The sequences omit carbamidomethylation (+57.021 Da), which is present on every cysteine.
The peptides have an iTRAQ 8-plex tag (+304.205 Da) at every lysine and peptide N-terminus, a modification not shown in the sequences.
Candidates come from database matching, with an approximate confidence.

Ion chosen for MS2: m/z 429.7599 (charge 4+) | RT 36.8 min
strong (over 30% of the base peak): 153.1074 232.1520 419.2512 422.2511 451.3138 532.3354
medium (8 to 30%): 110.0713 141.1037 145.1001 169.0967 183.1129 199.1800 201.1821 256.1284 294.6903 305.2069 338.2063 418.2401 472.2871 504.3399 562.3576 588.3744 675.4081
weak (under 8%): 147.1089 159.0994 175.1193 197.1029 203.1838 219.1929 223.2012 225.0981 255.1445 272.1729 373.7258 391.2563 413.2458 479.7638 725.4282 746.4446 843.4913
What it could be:
  NLLLDPASHK | 0.99
Monoisotopic mass: 1715.0191 Da
Cleavages seen: 8 of 9
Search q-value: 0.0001
Precursor neutral mass: 1715.010 Da
Ion assignments: y1 (451.3138); y2 (588.3744); y2²⁺ (294.6903); y3 (675.4081); y3²⁺ (338.2063); y4 (746.4446); y4²⁺ (373.7258); y5 (843.4913); y5²⁺ (422.2511); y6²⁺ (479.7638); b1 (419.2512); b2 (532.3354); y5-H2O²⁺ (413.2458); a1 (391.2563); a2 (504.3399); internal PA (169.0967); internal SH-CO (197.1029); internal SH (225.0981); internal PAS (256.1284); imm H (110.0713)

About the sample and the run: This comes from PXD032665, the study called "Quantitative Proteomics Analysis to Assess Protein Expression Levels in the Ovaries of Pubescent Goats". Sample from Capra hircus. Recorded for this sample: strain: Anhui white goat; material: ovary; itraq mix: prepubertal and pubertal ovaries. The digest was prepared with trypsin. The mass spectrometer used for acquisition was Q Exactive HF.